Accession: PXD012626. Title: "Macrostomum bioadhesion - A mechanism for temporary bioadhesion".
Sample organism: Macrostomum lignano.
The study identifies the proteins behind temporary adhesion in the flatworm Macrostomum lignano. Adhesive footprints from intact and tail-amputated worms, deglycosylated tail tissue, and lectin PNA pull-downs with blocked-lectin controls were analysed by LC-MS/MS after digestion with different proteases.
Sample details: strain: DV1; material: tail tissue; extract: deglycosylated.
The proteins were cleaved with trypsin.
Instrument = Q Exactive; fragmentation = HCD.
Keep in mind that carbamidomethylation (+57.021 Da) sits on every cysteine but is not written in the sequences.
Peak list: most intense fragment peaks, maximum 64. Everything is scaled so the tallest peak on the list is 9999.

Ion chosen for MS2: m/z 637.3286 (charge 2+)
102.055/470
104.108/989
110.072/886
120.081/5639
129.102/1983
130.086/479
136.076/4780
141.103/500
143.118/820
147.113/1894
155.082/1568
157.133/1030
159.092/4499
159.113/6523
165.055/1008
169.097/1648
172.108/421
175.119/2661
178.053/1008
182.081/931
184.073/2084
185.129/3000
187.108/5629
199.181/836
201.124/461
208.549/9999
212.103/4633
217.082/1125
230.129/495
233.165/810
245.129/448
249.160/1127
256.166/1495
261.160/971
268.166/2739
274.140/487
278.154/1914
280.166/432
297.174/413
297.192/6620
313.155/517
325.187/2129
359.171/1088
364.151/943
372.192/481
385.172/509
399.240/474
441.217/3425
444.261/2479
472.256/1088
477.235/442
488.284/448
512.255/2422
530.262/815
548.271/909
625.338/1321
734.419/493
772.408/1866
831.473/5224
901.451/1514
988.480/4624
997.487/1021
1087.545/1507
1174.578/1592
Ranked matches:
#1 VSVSEFLAYMK	99%
PTMs: none; Formula: C59H92N12O17S; Calculated monoisotopic mass: 1272.6424 Da; Mass error: +0.2 ppm; Explained intensity: 49%; Backbone bonds with an ion: 10 of 10; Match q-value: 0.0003; Observed mass: 1272.643 Da
Ions assigned: 102.055 -> imm E, 120.081 -> imm F, 129.102 -> y1-H2O, 130.086 -> y1-NH3, 136.076 -> imm Y, 147.113 -> y1, 157.133 -> internal LA-CO, 159.113 -> a2, 169.097 -> b2-H2O, 185.129 -> internal LA, 187.108 -> b2, 217.082 -> internal SE, 233.165 -> internal FL-CO, 261.160 -> internal FL, 268.166 -> b3-H2O, 274.140 -> internal SVS, 278.154 -> y2, 364.151 -> internal SEF, 441.217 -> y3, 477.235 -> internal SEFL, 512.255 -> y4, 625.338 -> y5, 772.408 -> y6, 901.451 -> y7, 988.480 -> y8, 1087.545 -> y9, 1174.578 -> y10